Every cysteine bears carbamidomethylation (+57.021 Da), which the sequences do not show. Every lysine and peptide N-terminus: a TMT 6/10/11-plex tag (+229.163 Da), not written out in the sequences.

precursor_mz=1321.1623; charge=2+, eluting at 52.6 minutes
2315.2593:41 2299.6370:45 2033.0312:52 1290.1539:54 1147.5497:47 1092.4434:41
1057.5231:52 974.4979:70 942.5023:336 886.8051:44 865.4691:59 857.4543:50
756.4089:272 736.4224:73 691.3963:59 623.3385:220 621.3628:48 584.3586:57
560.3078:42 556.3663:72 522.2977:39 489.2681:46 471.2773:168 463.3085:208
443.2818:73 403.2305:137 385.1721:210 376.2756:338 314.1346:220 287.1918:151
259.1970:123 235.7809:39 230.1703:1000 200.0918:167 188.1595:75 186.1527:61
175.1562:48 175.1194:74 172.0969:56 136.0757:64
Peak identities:
376.2756  y1
463.3085  y2
623.3385  y3
736.4224  y4
865.4691  y5
287.1918  b1
471.2773  b3
584.3586  b4
756.4089  b6
857.4543  b7
259.1970  a1
443.2818  a3
556.3663  a4
230.1703  cleaved tag
Interpretation: GPSLGDTSSDELM(ox)QLELCSK
ID confidence: 99%
Other possibilities: none close
Mods: oxidation on M13
Backbone bonds with an ion: 10 of 19

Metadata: The biological material was derived from Mus musculus. Sample details: strain: C57BL/6 background; material: tibialis anterior muscle; health: mixed: healthy and Duchenne muscular dystrophy models; time: 80 weeks of age; multiplexed genotypes: wild type, mdx, mdx52 (3 mice each); fraction: IEF fraction 09. Digested with trypsin. Mass spectrometer Q Exactive, fragmentation HCD.